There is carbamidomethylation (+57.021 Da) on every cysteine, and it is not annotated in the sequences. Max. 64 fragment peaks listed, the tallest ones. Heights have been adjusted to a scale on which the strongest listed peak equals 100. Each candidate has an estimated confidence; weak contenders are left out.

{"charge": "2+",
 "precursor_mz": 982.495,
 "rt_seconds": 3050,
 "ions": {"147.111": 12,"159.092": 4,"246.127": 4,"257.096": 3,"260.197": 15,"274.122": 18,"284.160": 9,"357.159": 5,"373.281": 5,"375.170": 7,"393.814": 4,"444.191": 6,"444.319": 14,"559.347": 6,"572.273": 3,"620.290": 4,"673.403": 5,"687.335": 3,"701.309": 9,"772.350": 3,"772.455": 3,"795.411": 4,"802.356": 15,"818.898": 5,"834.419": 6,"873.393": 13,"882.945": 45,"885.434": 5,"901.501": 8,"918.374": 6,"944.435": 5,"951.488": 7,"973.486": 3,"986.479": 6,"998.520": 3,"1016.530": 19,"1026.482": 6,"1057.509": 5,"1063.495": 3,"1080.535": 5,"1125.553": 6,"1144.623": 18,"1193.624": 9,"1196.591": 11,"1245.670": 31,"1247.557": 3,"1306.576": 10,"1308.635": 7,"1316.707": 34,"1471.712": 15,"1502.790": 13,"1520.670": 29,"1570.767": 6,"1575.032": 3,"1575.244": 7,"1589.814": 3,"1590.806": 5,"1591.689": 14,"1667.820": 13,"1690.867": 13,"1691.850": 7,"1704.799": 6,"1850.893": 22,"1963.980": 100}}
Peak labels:
  147.111 y1 +K
  260.197 y2 +I
  373.281 y3 +L
  444.319 y4 +A
  559.347 y5 +D
  772.455 y7 +NV
  901.501 y8 +E
  1016.530 y9 +D
  1144.623 y10 +K
  1245.670 y11 +T
  1316.707 y12 +A
  1502.790 y13 +W
  1589.814 y14 +S
  795.411 y14²⁺
  1690.867 y15 +T
  1850.893 y16 +C
  274.122 b2 +IC
  375.170 b3 +T
  1063.495 b9
  1306.576 b11 +EN
  1520.670 b13 +VD
  1704.799 b15 +AL
  998.520 y9-H2O
  357.159 b3-H2O
  444.191 b4-H2O
  701.309 b6-H2O
  802.356 b7-H2O
  246.127 a2
  973.486 parent-H2O²⁺
  1963.980 parent
  159.092 imm W
Candidate: ICTSWATKDENVDALIK
Confidence: 99%
Other candidates: -
Formula: C85H138N22O29S
Monoisotopic mass: 1962.9721 Da
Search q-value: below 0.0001
Measured neutral mass: 1962.975 Da
Stretches of unproven order: none

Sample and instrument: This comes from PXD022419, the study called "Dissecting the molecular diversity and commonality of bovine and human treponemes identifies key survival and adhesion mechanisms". Sample details: organism: Treponema phagedenis; material: cell pellet. The proteins were cleaved with trypsin. Instrument of acquisition: Q Exactive.